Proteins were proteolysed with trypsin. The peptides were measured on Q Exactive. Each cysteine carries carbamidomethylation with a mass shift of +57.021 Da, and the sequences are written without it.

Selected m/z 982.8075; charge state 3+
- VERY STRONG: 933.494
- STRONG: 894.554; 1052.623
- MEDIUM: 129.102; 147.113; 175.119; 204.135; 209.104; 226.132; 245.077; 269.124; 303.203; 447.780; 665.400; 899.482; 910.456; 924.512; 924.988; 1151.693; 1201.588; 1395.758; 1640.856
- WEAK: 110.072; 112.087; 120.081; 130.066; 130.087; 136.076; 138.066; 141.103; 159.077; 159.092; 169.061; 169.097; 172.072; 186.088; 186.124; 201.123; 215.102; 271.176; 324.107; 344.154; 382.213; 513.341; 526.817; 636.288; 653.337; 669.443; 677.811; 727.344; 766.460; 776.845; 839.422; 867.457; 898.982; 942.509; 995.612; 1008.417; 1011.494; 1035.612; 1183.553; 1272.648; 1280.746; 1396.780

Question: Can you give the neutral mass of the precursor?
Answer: Mass (neutral) 2945.401 Da, computed as (m/z − 1.00728) × 3.

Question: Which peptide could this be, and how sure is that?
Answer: ANT(+79.97)IRDWATGDGNVDEVGTPQRPIVGK
Estimated confidence: confident

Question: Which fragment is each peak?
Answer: Imm-R-17 112.087 | y1-18 129.102 | y1-17 130.087 | y1 147.113 | Imm-W 159.092 | b2-17 169.061 | b2 186.088 | y2-18 186.124 | y2 204.135 | b3-98 269.124 | y3 303.203 | b4-98 382.213 | y8(2+) 447.780 | y5 513.341 | y10(2+) 526.817 | b5 636.288 | b6-98 653.337 | y6 669.443 | b13-98(2+) 677.811 | b14-98(2+) 727.344 | b7-98 839.422 | y8 894.554 | b8-98 910.456 | b9-98 1011.494 | y10 1052.623 | y11 1151.693 | b11-98 1183.553 | y12 1280.746 | y13 1395.758

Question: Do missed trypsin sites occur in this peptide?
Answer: Number missed: 1, directly after R5.